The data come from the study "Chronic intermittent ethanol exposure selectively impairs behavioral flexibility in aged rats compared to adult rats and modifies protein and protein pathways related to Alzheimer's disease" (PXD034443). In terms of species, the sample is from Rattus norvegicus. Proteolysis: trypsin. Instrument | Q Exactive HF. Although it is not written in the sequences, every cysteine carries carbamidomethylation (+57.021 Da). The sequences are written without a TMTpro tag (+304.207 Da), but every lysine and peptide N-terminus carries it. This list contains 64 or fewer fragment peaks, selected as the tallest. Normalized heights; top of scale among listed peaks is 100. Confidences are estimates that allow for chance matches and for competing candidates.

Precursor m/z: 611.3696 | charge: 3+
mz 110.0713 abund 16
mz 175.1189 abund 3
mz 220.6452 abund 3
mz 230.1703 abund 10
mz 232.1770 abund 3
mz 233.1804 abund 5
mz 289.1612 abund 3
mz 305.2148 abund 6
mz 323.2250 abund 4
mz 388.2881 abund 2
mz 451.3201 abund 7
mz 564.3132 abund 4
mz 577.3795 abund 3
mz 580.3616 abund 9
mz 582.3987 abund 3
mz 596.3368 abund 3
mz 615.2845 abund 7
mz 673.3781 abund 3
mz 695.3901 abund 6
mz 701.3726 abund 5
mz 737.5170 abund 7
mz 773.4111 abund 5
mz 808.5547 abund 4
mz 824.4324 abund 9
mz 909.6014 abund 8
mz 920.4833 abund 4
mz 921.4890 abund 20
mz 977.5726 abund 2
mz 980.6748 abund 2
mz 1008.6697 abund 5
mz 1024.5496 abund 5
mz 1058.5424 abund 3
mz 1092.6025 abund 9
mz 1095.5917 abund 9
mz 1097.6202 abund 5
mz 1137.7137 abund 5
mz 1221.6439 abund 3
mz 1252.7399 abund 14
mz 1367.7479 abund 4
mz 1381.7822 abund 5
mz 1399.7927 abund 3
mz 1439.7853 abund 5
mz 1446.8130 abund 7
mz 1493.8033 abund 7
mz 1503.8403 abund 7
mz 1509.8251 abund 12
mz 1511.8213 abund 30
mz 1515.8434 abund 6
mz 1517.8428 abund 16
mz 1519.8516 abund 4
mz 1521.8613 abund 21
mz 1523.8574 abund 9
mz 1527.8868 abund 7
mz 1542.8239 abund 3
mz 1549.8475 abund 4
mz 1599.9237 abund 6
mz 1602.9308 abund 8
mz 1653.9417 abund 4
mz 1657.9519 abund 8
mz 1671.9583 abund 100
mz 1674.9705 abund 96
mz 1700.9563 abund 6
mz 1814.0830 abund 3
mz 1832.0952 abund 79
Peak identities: [(305.2148, "whole tag"), (451.3201, "y1"), (580.3616, "y2"), (695.3901, "y3"), (737.5170, "b1"), (808.5547, "b2"), (824.4324, "y4"), (909.6014, "b3"), (980.6748, "a4"), (1008.6697, "b4"), (1024.5496, "y6"), (1095.5917, "y7"), (1137.7137, "b5"), (1252.7399, "b6"), (1381.7822, "b7"), (1832.0952, "parent")]
Match: KATVEDEK, 0.90
Formula: C62[13C]21H141N13[15N]6O25 | Precursor error: -0.2 ppm | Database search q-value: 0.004